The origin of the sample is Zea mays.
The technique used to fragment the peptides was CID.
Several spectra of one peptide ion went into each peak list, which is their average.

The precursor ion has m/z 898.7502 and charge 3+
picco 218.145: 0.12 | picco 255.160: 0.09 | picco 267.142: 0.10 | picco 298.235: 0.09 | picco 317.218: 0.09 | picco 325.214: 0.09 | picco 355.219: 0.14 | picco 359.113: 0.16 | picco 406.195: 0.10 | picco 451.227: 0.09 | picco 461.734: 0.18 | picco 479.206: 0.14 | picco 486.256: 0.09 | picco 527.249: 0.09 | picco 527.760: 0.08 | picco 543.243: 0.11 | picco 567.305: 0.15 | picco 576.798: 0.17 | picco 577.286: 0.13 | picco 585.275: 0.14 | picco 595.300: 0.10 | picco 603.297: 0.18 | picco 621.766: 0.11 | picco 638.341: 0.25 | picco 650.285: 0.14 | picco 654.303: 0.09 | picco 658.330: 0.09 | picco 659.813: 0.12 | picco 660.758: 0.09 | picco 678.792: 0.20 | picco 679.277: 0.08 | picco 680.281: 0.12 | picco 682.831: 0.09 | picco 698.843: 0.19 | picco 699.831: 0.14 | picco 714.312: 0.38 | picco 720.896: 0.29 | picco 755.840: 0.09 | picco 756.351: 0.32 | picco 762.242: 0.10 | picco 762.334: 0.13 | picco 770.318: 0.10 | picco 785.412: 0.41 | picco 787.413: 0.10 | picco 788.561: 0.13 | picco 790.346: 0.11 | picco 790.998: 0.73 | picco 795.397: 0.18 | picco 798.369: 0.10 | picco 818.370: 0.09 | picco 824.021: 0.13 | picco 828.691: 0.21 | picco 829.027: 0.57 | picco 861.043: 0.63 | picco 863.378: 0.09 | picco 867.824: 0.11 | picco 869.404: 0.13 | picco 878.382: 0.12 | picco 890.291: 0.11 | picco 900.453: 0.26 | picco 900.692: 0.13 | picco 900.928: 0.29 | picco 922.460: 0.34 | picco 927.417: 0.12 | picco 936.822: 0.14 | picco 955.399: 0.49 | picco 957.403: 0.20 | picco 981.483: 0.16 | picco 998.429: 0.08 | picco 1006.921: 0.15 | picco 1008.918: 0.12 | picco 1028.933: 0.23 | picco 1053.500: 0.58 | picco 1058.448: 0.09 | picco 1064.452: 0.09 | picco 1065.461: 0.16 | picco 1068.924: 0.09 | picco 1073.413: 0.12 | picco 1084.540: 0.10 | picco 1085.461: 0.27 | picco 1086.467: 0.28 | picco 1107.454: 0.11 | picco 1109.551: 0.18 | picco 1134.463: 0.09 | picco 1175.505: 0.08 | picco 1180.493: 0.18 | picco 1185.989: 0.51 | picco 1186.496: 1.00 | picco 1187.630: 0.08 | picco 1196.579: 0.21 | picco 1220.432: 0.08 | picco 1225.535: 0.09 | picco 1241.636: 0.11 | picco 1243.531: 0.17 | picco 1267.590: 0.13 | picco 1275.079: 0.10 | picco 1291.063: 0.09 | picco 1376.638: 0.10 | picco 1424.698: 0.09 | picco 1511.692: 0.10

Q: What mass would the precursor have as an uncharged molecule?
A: By the relation M = (m/z − 1.00728) × 3, M is 2693.229 Da.

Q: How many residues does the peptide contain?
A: The peptide has 24 residues.

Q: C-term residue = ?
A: Lysine, written K.

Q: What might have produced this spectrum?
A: IPLPC(cam)TC(cam)DQVDGADVMHFAYSVAK (very strong, 99%)

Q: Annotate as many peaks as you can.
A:
| m/z | ion |
|---|---|
| 218.15 | y2 |
| 317.22 | y3 |
| 567.31 | y5 |
| 638.34 | y6 |
| 785.41 | y7 |
| 922.46 | y8 |
| 461.73 | y8++ |
| 1053.50 | y9 |
| 527.25 | y9++ |
| 1267.59 | y11 |
| 755.84 | y14++ |
| 869.40 | y16++ |
| 1006.92 | y18++ |
| 1185.99 | y21++ |
| 791.00 | y21+++ |
| 828.69 | y22+++ |
| 1291.06 | y23++ |
| 861.04 | y23+++ |
| 957.40 | b8 |
| 1085.46 | b9 |
| 955.40 | b17++ |
| 1028.93 | b18++ |
| 1064.45 | b19++ |
| 998.43 | y18-NH3++ |
| 1180.49 | b21-H2O++ |
| 359.11 | internal DGAD |
| 762.24 | internal PC(cam)TC(cam)DQ |
| 527.76 | y9++ iso1 |
| 829.03 | y22+++ iso1 |
| 1086.47 | b9 iso1 |
| 1186.50 | y21++ iso1 |